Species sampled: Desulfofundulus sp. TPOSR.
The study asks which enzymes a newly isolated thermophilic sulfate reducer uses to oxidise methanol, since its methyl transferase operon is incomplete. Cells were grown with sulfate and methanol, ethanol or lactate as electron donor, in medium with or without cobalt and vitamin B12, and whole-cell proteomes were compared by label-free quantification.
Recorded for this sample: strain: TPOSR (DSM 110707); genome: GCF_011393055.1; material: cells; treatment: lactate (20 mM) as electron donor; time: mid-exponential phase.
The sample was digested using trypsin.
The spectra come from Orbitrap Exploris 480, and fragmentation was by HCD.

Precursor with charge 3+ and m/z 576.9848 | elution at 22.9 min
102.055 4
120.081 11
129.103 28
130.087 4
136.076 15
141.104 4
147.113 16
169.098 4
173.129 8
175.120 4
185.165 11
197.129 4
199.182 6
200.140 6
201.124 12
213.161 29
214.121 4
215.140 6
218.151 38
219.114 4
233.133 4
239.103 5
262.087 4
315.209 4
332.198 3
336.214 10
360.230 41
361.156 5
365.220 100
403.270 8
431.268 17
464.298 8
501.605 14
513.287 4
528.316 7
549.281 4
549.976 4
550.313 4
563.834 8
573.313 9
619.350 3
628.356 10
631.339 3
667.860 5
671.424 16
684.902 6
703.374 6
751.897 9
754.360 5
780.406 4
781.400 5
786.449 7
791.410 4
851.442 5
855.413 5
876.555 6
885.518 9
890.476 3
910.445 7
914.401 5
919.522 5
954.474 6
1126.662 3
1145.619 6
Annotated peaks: 175.120: y1 | 671.424: y6 | 336.214: y6^2+ | 786.449: y7 | 885.518: y8 | 528.316: y10^2+ | 1126.662: y11 | 563.834: y11^2+ | 628.356: y12^2+ | 684.902: y13^2+ | 214.121: b2 | 361.156: b3 | 619.350: y12-H2O^2+ | 102.055: imm. E
Best hit: VNM(ox)IEAGIVDPAKVTR 90%
Modified residues: oxidation on M3; Error: +4.9 ppm; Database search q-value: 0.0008; Neutral mass: 1727.933 Da; Peptide ends: one end was not made by the enzyme; Residues whose order the peaks leave open: V1-N2, G7-I8, P11-T15